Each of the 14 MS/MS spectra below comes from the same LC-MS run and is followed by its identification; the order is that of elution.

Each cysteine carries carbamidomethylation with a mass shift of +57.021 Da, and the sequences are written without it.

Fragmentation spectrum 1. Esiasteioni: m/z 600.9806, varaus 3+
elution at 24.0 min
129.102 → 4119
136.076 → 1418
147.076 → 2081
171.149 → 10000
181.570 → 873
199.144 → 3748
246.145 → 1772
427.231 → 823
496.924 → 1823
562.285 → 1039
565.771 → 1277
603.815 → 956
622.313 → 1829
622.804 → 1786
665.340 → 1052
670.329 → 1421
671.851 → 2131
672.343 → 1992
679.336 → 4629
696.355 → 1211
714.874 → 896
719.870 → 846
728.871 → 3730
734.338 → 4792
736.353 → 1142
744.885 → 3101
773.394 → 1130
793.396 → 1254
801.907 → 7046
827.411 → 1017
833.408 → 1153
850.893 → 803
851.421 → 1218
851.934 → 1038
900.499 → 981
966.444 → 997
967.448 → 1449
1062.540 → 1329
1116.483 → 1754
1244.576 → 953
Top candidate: VVGGPGSGKGTQCEKIVQ
Est. probability: 90%
Peaks accounted for:
y1 147.076
a2 171.149
b2 199.144
y2 246.145
PGSGK internal 427.231
y13++ 696.355
y14-NH3++ 736.353
y14++ 744.885
y15++ 773.394
y16-NH3++ 793.396
y16++ 801.907
y17++ 851.421
y9 1062.540

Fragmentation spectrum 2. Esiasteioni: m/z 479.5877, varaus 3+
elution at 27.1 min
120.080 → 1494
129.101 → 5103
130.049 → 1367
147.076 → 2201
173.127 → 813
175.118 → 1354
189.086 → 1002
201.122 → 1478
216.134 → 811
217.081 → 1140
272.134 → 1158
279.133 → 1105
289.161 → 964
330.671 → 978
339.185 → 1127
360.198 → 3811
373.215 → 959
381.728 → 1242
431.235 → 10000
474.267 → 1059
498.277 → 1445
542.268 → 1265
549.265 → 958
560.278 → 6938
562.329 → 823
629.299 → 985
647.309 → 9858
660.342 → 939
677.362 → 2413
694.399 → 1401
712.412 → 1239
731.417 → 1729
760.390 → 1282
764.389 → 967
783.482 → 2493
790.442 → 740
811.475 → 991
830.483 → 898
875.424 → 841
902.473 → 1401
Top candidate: KSKFADLSEAANR
Est. probability: 99%
Peaks accounted for:
F immonium 120.080
LS-CO internal 173.127
y1 175.118
SE-CO internal 189.086
LS internal 201.122
b2 216.134
SE internal 217.081
y2-NH3 272.134
y2 289.161
b6-NH3++ 330.671
b6++ 339.185
y3 360.198
y4 431.235
b4-NH3 474.267
y5-H2O 542.268
y5 560.278
b5 562.329
y6-H2O 629.299
y6 647.309
b6-NH3 660.342
b6 677.362
y7 760.390
b7 790.442
y8 875.424

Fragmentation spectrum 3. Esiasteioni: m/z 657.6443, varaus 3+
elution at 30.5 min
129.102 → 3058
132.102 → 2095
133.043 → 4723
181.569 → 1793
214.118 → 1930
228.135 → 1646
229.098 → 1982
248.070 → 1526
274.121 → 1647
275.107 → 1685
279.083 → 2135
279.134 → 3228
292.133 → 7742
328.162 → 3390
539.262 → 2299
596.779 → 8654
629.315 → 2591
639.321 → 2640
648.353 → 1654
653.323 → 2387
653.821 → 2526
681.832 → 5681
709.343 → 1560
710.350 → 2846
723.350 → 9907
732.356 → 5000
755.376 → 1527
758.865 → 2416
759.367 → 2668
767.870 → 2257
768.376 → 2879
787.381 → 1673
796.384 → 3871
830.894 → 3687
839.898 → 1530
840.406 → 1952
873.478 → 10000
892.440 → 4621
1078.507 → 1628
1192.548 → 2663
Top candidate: VQGNERAHGQDLGTAGSCL picked at isotope +1
Est. probability: 99%
Peaks accounted for:
y1 132.102
C(cam) immonium 133.043
b2 228.135
SC internal 248.070
y2-H2O 274.121
y2 292.133
b10++ 539.262
b11++ 596.779
b12++ 653.323
b12++ 13C 653.821
b13++ 681.832
b14-H2O++ 723.350
b14++ 732.356
b7 755.376
b15-H2O++ 758.865
b15-NH3++ 759.367
b15++ 767.870
b15++ 13C 768.376
b16-H2O++ 787.381
b16++ 796.384
b17-H2O++ 830.894
b17++ 839.898
b17++ 13C 840.406
b8 892.440
b11 1192.548

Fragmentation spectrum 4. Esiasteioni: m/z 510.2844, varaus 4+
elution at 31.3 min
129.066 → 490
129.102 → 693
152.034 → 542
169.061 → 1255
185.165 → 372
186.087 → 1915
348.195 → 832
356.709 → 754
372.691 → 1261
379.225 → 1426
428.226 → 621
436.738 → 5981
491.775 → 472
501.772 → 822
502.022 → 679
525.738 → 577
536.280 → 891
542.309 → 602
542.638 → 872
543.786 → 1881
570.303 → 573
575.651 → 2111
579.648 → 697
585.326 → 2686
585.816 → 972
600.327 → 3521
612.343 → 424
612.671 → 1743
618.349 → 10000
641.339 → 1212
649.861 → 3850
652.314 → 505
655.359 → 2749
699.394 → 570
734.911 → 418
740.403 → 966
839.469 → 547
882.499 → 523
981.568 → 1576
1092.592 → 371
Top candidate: GQVERAVVIVDDRGRPSGK
Est. probability: 99%
Peaks accounted for:
y1-H2O 129.102
b2-NH3 169.061
b2 186.087
y7++ 379.225
y8-NH3++ 428.226
y8++ 436.738
y15+++ 542.309
y10++ 543.786
b5 570.303
y16+++ 585.326
y11++ 600.327
y17+++ 618.349
b6 641.339
y12++ 649.861
y13++ 699.394
y14++ 734.911
b7 740.403
b8 839.469

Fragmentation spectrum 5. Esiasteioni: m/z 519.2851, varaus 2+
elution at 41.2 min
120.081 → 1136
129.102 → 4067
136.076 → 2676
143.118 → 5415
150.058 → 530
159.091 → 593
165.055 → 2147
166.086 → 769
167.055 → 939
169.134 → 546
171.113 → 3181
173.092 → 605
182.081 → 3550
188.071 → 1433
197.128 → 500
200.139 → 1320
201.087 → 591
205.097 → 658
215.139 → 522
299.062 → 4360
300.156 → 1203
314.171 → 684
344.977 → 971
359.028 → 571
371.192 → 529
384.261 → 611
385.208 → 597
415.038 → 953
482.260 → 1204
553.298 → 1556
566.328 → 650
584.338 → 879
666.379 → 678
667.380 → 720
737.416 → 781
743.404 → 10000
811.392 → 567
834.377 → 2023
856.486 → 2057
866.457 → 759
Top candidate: AVEALAKATY picked at isotope +1
Est. probability: 90%
Peaks accounted for:
Y immonium 136.076
a2 143.118
b2 171.113
y1 182.081
b3 300.156
EAL internal 314.171
b4 371.192
ALAK internal 384.261
EALA internal 385.208
y4 482.260
y5 553.298
y6 666.379
y6 13C 667.380
y7 737.416
y8 866.457

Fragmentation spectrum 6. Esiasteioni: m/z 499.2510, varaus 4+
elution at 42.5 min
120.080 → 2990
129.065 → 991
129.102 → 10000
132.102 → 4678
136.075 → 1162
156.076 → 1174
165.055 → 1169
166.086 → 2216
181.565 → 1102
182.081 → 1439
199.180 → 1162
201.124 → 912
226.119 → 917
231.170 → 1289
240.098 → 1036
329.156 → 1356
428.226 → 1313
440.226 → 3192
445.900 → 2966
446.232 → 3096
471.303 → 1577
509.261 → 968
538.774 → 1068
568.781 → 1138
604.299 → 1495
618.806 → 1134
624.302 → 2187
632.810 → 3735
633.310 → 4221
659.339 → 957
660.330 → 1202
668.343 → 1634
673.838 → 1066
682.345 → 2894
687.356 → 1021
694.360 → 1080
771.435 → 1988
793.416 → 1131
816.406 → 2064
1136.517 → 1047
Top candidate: QQFKESDLSHVQNKSAF picked at isotope +1
Est. probability: 90%
Peaks accounted for:
F immonium 120.080
y1 166.086
b2-NH3 240.098
y9++ 509.261
y6 694.360
y7 793.416

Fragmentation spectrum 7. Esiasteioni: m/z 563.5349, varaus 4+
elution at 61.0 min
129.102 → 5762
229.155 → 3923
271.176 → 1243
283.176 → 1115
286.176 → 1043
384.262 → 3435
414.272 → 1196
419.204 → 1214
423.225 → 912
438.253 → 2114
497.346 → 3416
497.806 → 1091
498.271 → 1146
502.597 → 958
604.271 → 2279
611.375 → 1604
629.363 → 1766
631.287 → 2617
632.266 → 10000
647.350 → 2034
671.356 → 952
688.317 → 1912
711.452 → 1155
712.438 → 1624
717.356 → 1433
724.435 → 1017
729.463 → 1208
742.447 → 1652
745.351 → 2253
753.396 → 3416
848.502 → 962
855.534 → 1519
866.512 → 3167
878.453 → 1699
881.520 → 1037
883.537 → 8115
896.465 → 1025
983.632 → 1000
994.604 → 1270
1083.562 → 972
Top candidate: DDRSSAIPDFRDPQKVKEF picked at isotope +1
Est. probability: 90%
Peaks accounted for:
DFR internal 419.204
y3 423.225
y7++ 438.253
y12+++ 502.597
a6 604.271
PDFRD internal 631.287
b6 632.266
y10++ 647.350
b12++ 688.317
a7 717.356
b7 745.351
y12++ 753.396

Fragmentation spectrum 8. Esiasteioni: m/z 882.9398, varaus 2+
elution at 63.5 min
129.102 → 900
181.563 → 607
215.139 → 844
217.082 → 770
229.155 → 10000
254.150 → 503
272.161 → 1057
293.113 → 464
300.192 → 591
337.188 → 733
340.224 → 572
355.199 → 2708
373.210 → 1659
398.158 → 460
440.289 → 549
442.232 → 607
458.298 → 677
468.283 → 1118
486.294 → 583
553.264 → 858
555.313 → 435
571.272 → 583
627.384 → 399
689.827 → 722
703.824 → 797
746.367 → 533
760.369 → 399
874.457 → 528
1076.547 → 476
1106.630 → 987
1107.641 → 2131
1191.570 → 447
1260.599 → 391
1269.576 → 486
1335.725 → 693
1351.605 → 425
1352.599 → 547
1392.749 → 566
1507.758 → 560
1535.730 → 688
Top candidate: KIISNASCTTN[+0.9840]CLAPL picked at isotope +1
Est. probability: 85%
Peaks accounted for:
y2 229.155
y3 300.192
b6 627.384
b8 874.457
b10 1076.547
b11 1191.570
b12 1351.605
b12 13C 1352.599
b14 1535.730

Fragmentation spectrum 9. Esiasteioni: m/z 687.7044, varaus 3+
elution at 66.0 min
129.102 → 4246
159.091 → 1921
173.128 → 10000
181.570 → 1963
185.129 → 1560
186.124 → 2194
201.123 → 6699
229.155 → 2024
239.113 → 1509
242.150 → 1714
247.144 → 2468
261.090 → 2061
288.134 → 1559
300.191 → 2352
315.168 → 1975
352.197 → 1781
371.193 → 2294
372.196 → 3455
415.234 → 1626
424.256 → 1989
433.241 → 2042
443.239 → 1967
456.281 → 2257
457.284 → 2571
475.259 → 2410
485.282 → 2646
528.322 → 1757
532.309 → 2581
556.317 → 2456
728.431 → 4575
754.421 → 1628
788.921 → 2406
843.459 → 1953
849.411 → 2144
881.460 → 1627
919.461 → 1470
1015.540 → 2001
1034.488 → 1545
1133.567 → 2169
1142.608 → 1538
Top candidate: SLVANPSHLEAVDPVVQGKT
Est. probability: 90%
Peaks accounted for:
a2 173.128
b2 201.123
b3 300.191
y4-H2O 415.234
PVVQ internal 424.256
y4 433.241
y5 532.309
y7 728.431
y15++ 788.921
y8 843.459
y17++ 881.460
y11 1142.608

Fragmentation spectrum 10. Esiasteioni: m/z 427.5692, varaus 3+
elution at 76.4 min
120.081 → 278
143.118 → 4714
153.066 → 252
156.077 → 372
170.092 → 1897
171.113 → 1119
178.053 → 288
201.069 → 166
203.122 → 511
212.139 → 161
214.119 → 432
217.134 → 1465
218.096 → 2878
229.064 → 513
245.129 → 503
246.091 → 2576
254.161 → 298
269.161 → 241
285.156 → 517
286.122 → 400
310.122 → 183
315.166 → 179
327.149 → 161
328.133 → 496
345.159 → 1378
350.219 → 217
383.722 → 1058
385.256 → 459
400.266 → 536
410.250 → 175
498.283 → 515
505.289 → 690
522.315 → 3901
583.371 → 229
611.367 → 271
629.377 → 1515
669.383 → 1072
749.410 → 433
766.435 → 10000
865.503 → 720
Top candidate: AVNMVPFPRLH
Est. probability: 99%
Peaks accounted for:
F immonium 120.081
a2 143.118
y1 156.077
b2 171.113
VN internal 214.119
PF-CO internal 217.134
NM-CO internal 218.096
PF internal 245.129
NM internal 246.091
PR internal 254.161
y2 269.161
b3 285.156
VNM internal 345.159
y6++ 383.722
PFPR internal 498.283
y4-NH3 505.289
y4 522.315
PFPRL internal 611.367
y5 669.383
y6-NH3 749.410
y6 766.435
y7 865.503

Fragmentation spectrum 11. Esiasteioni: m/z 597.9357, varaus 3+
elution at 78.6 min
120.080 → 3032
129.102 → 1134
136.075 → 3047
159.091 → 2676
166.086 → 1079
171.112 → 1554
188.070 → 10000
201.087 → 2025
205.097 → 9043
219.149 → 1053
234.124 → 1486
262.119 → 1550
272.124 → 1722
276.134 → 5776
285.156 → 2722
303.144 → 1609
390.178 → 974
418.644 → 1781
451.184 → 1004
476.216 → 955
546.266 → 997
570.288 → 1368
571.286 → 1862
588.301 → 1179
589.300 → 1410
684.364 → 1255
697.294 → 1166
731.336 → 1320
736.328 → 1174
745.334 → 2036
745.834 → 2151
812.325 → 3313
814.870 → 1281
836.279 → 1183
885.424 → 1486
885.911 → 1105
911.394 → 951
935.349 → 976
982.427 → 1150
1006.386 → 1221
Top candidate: YFDRDDVALEGVSHF with a sodium ion in place of a proton (+21.982 Da) (unlocalised)
Est. probability: 90%
Peaks accounted for:
F immonium 120.080
Y immonium 136.075
y1 166.086
y2 303.144
y3 390.178
y5 546.266
b5 697.294
b13-H2O++ 736.328
b13++ 745.334
b13++ 13C 745.834
b6 812.325
y14++ 814.870
b7 911.394
b8 982.427

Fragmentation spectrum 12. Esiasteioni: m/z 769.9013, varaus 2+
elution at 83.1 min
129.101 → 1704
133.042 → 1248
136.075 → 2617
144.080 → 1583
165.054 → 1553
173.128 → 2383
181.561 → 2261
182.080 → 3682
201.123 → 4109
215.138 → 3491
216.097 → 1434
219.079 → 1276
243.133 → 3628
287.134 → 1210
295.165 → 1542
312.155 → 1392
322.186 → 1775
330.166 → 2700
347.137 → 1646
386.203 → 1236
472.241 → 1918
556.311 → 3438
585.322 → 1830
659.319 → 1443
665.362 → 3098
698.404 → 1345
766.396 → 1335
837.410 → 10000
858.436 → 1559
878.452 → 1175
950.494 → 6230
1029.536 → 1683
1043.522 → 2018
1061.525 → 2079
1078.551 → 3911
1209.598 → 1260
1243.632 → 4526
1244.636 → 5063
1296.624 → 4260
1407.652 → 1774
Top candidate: VTNACLIKEVDIY picked at isotope +1
Est. probability: 99%
Peaks accounted for:
C(cam) immonium 133.042
Y immonium 136.075
a2 173.128
y1 182.080
b2 201.123
TNA internal 287.134
y2 295.165
b4 386.203
KEVD internal 472.241
b6 659.319
y6 766.396
b9 1029.536
b11 1243.632
b11 13C 1244.636

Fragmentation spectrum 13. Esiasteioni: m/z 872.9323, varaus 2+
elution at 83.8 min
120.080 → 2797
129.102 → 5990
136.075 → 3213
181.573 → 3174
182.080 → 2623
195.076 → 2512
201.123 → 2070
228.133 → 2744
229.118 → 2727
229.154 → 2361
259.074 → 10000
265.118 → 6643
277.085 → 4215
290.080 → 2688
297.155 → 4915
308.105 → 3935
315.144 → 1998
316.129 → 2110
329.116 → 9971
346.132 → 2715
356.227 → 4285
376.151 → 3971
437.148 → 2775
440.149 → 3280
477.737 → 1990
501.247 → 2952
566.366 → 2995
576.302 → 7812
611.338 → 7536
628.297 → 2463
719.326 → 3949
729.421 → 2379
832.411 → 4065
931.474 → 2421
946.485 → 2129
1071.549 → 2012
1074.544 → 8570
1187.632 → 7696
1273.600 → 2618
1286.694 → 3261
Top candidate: KNLPIYSEEIVEM[+15.9949]Y picked at isotope +1
Est. probability: 99%
Peaks accounted for:
Y immonium 136.075
y1 182.080
y2-CH4SO 265.118
y2 329.116
b3 356.227
VEM[+15.9949] internal 376.151
y3-H2O 440.149
b5 566.366
PIYSEE internal 719.326
b6 729.421
b9 1074.544
b10 1187.632
b11 1286.694

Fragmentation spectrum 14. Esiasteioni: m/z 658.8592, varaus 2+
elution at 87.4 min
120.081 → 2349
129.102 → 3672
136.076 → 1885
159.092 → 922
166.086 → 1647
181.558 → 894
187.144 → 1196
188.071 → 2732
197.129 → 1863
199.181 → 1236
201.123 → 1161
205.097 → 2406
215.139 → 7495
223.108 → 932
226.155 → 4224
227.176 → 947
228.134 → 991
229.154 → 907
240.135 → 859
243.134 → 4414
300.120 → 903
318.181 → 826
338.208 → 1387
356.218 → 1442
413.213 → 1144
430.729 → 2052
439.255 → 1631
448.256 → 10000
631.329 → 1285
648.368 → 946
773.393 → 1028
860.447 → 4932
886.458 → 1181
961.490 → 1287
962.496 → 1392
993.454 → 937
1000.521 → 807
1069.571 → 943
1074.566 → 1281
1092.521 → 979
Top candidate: EILTPN[+0.9840]SIPKGF
Est. probability: 98%
Peaks accounted for:
F immonium 120.081
y1 166.086
IL-CO internal 199.181
SI internal 201.123
y2-H2O 205.097
a2 215.139
y2 223.108
PK internal 226.155
IL internal 227.176
b2 243.134
PN[+0.9840]S internal 300.120
b3-H2O 338.208
b3 356.218
y8++ 430.729
b4-H2O 439.255
y4 448.256
y6 648.368
y8 860.447
y9 961.490
y9 13C 962.496

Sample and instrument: The sample derives from Homo sapiens. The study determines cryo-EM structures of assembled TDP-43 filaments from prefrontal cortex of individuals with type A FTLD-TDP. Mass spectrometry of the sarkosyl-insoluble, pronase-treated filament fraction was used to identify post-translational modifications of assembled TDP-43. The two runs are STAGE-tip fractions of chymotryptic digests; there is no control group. Peptides were produced with chymotrypsin as the protease. Precursors were fragmented using HCD; instrument: Orbitrap Eclipse.